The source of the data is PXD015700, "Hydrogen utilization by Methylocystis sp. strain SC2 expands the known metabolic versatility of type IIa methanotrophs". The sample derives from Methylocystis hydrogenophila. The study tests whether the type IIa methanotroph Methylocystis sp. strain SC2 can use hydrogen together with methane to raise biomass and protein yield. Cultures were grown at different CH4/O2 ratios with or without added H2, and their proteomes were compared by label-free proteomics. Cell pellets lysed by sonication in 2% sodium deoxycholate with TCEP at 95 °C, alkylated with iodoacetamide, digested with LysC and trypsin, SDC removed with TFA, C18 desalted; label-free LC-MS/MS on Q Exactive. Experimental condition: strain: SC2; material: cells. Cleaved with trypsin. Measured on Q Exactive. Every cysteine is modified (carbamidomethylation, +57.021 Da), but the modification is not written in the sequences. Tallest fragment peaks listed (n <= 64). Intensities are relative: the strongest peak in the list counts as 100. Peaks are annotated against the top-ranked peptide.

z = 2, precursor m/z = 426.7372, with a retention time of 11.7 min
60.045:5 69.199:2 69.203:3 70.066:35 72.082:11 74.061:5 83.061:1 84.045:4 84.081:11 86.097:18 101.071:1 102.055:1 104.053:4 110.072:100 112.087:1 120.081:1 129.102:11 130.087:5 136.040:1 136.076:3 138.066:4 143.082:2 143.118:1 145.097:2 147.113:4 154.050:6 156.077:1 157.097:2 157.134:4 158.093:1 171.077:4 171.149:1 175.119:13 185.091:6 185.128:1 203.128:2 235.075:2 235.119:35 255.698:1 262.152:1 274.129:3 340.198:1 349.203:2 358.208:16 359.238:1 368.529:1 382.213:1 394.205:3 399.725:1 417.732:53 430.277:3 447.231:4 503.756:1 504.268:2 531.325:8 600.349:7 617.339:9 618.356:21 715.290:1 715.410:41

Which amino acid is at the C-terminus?
Arginine, symbol R.

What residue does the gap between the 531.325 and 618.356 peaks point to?
A difference of 87.031 is observed; it matches serine (S), residue mass 87.032.

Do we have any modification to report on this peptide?
No, nothing to report.

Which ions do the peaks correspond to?
y1 +R = 175.119; y3 +AI = 359.238; y4 +A = 430.277; y5 +T = 531.325; y6 +S = 618.356; y7 +P = 715.410; y7++ = 358.208; b2 +HP = 235.119; y1-NH3 = 158.093; y6-H2O = 600.349; y7-H2O++ = 349.203; p-H2O++ = 417.732; int(AA) = 143.082; int(PS-CO) = 157.097; int(AI-CO) = 157.134; int(PS) = 185.091; int(AI) = 185.128; imm. S = 60.045; imm. P = 70.066; imm. T = 74.061; imm. L/I = 86.097; imm. H = 110.072; imm. R-NH3 = 112.087

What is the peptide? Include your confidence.
HPSTAAIR
Posterior probability: 0.99

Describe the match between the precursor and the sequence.
Since the calculated m/z is 426.7380, the error works out to -1.8 ppm.